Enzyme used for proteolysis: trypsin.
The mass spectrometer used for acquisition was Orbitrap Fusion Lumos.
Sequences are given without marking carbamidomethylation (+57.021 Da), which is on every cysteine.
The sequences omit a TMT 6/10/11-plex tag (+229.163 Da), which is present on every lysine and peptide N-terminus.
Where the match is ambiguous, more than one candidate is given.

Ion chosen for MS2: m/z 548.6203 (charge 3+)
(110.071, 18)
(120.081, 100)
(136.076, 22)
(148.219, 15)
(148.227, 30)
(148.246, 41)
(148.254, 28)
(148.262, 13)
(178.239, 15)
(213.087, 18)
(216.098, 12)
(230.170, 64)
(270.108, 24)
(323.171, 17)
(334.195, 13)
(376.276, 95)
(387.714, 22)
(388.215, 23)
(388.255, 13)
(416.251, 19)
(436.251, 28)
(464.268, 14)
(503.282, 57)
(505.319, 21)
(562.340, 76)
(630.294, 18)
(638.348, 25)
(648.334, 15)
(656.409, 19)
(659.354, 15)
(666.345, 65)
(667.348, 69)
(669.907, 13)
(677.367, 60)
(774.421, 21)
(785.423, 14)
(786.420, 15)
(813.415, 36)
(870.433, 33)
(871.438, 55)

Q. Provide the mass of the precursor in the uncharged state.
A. 1642.839 Da, which is the difference m/z − 1.00728 multiplied by 3.

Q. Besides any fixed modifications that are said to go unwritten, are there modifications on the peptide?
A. Negative.

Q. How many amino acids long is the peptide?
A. Residues: 10.

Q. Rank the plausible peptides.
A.
1) WSYFGPDGEK	confident, 99%

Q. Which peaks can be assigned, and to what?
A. 376.276 is y1; 505.319 is y2; 562.340 is y3; 677.367 is y4; 774.421 is y5; 387.714 is y5^2; 416.251 is b1; 503.282 is b2; 666.345 is b3; 813.415 is b4; 870.433 is b5; 659.354 is y4-H2O; 648.334 is b3-H2O; 388.255 is a1; 638.348 is a3; 785.423 is a4; 213.087 is internal PD; 270.108 is internal GPD; 120.081 is imm F; 136.076 is imm Y; 230.170 is whole tag

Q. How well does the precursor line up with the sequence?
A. The theoretical m/z is 548.6205, which gives an error of -0.4 ppm.

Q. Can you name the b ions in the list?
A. b1, b2, b3, b4 and b5.

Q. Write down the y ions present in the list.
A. y1, y2, y3, y4 and y5.

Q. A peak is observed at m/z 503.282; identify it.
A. m/z 503.282: b2, the first 2 residues (WS), charge 1+.